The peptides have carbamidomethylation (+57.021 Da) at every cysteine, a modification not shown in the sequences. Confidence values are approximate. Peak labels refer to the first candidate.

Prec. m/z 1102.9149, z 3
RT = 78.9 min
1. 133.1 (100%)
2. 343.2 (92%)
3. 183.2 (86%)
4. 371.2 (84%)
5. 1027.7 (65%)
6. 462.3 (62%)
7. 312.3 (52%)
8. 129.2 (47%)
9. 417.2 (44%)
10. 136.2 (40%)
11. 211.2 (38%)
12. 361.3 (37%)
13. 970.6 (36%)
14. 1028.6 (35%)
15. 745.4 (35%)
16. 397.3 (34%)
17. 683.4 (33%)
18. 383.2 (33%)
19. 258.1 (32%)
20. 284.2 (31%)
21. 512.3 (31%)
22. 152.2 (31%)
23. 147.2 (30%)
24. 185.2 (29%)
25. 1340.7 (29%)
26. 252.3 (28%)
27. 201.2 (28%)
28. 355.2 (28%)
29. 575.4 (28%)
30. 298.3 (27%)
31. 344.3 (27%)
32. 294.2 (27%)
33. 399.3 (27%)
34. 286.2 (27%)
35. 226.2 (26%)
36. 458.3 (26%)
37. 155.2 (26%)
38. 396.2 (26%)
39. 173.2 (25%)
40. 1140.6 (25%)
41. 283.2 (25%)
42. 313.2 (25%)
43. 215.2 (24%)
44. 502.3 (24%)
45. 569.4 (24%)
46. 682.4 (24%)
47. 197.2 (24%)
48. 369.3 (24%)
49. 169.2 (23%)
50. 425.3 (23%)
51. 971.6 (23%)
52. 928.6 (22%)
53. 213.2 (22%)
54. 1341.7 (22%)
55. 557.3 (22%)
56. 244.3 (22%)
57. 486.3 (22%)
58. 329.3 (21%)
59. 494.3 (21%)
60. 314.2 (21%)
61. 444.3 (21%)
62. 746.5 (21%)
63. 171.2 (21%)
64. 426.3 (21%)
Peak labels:
y1-H2O	129.2
Y immonium	136.2
y1	147.2
a2	173.2
b2-H2O	183.2
b2	201.2
b3-H2O or y3-H2O	343.2
y3	361.3
y4-H2O	444.3
b4	458.3
y4	462.3
y5	575.4
y7	745.4
y7 iso1	746.5
y9	970.6
y9 iso1	971.6
y10	1027.7
y10 iso1	1028.6
y13	1340.7
y13 iso1	1341.7
Match: LSCPITAEDTSGTLYDKLAELGPQGLITTLK at M+1 0.90
Monoisotopic mass: 3304.7112 Da
Intensity explained: 37%
Cleavages seen: 10 of 30
Measured neutral mass: 3305.723 Da (M+1 peak)
Order not shown by the fragments: L1-S2, C3-P4, I5-L18, A19-L21, P23-Q24, G25-L26, T29-L30

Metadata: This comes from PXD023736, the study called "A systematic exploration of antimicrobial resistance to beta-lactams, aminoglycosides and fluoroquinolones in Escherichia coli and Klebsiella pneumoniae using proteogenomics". Species: Escherichia coli. Sample details: material: cell pellet; medium: Mueller-Hinton II broth; time: overnight culture. Protease for the digest: trypsin. Instrument used: Orbitrap Fusion Lumos. Fragmentation used: HCD. The fragment scans are low resolution (about ±0.5 m/z).